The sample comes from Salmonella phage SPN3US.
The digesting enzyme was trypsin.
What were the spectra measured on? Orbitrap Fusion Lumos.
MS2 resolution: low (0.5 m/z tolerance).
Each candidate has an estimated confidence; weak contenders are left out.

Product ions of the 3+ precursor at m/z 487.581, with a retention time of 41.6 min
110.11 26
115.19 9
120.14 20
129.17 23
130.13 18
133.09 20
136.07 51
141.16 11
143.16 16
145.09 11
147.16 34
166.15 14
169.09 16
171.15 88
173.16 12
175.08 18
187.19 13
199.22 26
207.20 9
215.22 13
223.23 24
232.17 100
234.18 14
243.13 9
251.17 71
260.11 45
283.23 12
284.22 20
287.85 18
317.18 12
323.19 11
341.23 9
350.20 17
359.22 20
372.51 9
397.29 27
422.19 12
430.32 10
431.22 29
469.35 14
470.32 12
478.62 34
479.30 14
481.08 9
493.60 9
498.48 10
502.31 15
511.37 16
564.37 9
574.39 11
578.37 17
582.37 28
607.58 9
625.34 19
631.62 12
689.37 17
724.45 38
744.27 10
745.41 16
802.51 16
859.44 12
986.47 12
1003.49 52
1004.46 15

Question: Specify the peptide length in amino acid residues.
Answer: It contains 13 residues.

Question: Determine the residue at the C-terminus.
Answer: Lysine (K).

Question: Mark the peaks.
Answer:
mz,ion
147.16,y1 +K
260.11,y2 +I
397.29,y3 +H
511.37,y4 +N
582.37,y5 +A
745.41,y6 +Y
859.44,y7 +N
1003.49,y9 +GS
502.31,y9²⁺
199.22,b2 +VV
359.22,b3 +C(cam)
129.17,y1-H2O
564.37,y5-H2O
986.47,y9-NH3
341.23,b3-H2O
431.22,b8-H2O²⁺
171.15,a2
430.32,y7²⁺ or a4
110.11,immonium H
136.07,immonium Y
1004.46,y9 isotope

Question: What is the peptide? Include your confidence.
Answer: VVC(cam)VGSNYANHIK (firm, 99%)

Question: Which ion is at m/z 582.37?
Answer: The signal at m/z 582.37 is annotated y5: the last 5 residues (ANHIK), charge 1+.

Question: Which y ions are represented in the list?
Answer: y1, y2, y3, y4, y5, y6, y7 and y9.